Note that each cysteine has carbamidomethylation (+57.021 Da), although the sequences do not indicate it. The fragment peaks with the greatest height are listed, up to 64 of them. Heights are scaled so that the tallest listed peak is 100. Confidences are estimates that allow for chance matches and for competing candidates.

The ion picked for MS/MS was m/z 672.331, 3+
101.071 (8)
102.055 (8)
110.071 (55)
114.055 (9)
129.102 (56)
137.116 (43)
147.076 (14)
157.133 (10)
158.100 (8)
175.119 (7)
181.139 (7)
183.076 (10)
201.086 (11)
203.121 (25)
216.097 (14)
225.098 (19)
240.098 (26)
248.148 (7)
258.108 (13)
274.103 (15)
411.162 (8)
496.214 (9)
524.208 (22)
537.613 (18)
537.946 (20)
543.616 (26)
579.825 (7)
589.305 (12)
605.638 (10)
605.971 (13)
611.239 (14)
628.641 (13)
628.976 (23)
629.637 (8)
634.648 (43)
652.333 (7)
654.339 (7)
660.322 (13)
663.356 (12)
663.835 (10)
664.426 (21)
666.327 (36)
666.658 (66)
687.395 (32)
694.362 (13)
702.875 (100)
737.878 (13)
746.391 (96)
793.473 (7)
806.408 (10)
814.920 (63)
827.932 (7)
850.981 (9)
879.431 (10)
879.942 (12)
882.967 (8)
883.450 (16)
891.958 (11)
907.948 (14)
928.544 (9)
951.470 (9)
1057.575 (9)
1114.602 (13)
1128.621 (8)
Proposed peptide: [+42.0106]-ASGEHSPGSGAARRPLHSAQ
Estimated confidence: 90%
Also possible: none close
Monoisotopic mass: 2013.9729 Da
Backbone bonds with an ion: 8 of 19
Taxon: Homo sapiens
Neutral mass: 2013.971 Da
Residues the ladder does not order: P7-R14, P15-A19
Annotation:
147.076 → y1+
652.333 → y6+
702.875 → y14++
746.391 → y15++
814.920 → y16++
879.431 → y17++
907.948 → y18++
605.638 → y18+++
951.470 → y19++
634.648 → y19+++
114.055 → b1+
201.086 → b2+
258.108 → b3+
524.208 → b5+
611.239 → b6+
694.362 → y14-NH3++
737.878 → y15-NH3++
806.408 → y16-NH3++
183.076 → b2-H2O+
240.098 → b3-H2O+
496.214 → a5+
666.327 → precursor-H2O+++
666.658 → precursor-NH3+++
216.097 → SGA internal
225.098 → HS internal
274.103 → SGE internal
411.162 → SGEH internal
101.071 → imm. Q
102.055 → imm. E
110.071 → imm. H
605.971 → y18+++ M+1

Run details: Sample source (organism): Homo sapiens. Method used for fragmentation: HCD.